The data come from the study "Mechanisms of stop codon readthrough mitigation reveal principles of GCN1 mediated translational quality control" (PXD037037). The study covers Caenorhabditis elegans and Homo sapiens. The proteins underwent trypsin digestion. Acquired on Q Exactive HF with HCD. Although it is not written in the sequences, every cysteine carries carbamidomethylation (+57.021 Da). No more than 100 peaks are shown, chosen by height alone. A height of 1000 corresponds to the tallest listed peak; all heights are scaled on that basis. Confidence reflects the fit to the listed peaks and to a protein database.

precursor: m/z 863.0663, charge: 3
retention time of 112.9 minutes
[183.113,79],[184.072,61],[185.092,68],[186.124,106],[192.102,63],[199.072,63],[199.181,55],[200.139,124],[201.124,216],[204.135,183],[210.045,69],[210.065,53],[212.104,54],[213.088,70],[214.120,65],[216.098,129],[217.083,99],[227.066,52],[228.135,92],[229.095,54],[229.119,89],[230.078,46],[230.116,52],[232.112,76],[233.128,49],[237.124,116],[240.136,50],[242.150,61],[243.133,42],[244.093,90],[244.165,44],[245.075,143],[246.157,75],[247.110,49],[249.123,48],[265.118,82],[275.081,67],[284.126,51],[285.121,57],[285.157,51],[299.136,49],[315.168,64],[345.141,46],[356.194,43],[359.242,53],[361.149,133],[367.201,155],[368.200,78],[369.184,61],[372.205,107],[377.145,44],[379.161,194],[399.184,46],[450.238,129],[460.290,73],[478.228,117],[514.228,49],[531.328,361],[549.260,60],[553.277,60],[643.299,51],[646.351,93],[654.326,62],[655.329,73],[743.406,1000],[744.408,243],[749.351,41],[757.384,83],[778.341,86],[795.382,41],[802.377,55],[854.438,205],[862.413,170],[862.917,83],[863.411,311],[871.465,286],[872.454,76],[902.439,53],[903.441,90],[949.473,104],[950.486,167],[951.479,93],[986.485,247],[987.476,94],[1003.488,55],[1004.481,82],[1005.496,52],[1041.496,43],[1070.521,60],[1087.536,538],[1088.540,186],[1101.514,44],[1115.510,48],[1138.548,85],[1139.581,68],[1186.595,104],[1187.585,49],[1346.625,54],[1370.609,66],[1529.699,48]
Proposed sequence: YTNVANDFTTNCVTDQPDATLAR [very high, 99%]
Modifications: only the fixed ones
Molecular formula: C108H167N31O41S
Explained intensity: 57%
Cleavages seen: 16 of 22
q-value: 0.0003
Protein match: EGF-like domain-containing protein (kola-5, Q9XUF9)
Residues: 652-674
Organism: Caenorhabditis elegans
Order not fixed by the main ion series: Y1-T2, N6-D7, F8-N11, A22-R23
Identified fragments:
ion	m/z
y2+	246.157
y3+	359.242
y4+	460.290
y5+	531.328
y6+	646.351
y7+	743.406
y7++	372.205
y8+	871.465
y9+	986.485
y10+	1087.536
y11+	1186.595
y12+	1346.625
b2+	265.118
b3+	379.161
b4+	478.228
b5+	549.260
b7+	778.341
y6-NH3++	315.168
y8-NH3+	854.438
y10-NH3+	1070.521
b2-H2O+	247.110
b3-H2O+	361.149
a2+	237.124
internal VT-H2O	183.113
internal PD-CO	185.092
internal NV-CO	186.124
internal TD-H2O	199.072
internal VT	201.124
internal PD	213.088
internal NV	214.120
internal TN	216.098
internal TD	217.083
internal ND	230.078
internal DQ	244.093
internal FT	249.123
internal NC	275.081
internal PDA	284.126
internal NVA	285.157
internal TDQ	345.141
internal NDF	377.145
y7+ iso1	744.408
y10+ iso1	1088.540